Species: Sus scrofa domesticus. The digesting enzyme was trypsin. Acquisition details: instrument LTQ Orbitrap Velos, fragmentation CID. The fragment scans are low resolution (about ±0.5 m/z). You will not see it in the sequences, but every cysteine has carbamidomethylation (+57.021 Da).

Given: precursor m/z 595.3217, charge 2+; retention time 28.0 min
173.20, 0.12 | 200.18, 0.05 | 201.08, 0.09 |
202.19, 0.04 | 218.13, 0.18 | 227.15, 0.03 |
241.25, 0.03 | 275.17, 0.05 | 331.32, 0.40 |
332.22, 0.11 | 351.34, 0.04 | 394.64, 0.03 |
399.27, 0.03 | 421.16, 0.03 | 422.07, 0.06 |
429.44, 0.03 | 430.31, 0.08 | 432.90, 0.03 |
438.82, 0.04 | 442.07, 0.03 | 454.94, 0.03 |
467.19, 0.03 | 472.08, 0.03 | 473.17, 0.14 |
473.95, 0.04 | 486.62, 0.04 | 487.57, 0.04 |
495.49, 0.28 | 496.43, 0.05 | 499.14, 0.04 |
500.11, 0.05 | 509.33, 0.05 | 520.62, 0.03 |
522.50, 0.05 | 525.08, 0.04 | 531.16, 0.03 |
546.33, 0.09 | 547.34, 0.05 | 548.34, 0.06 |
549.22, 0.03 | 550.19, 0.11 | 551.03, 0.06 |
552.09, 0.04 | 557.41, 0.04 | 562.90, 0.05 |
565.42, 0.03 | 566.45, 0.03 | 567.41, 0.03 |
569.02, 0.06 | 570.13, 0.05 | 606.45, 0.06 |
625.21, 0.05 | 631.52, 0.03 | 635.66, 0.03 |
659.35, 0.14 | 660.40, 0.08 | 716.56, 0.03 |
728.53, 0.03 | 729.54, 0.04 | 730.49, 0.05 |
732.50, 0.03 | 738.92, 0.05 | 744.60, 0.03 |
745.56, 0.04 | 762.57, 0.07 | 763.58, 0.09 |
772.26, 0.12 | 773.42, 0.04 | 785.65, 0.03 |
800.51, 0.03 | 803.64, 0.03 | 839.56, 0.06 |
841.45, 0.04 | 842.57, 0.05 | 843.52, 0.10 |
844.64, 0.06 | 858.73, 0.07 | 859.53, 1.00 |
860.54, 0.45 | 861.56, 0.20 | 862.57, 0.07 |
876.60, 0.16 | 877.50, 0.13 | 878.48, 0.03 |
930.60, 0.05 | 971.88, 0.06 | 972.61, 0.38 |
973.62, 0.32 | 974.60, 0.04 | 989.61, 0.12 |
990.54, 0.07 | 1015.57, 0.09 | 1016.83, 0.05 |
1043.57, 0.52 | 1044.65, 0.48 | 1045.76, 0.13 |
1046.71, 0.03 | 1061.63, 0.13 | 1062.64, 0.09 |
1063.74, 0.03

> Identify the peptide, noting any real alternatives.
  SLINRCDLAK	0.99

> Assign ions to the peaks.
218.13 is y2, 331.32 is y3, 606.45 is y5, 762.57 is y6, 876.60 is y7, 989.61 is y8, 495.49 is y8(2+), 201.08 is b2, 859.53 is b7, 972.61 is b8, 1043.57 is b9, 200.18 is y2-18, 566.45 is b5-18, 567.41 is b5-17, 841.45 is b7-18, 173.20 is a2, 1015.57 is a9, 860.54 is b7 13C, 990.54 is y8 13C

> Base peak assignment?
mz=859.53; ion=b7; description=the first 7 residues (SLINRCD), charge 1+

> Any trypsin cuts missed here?
1, after R5.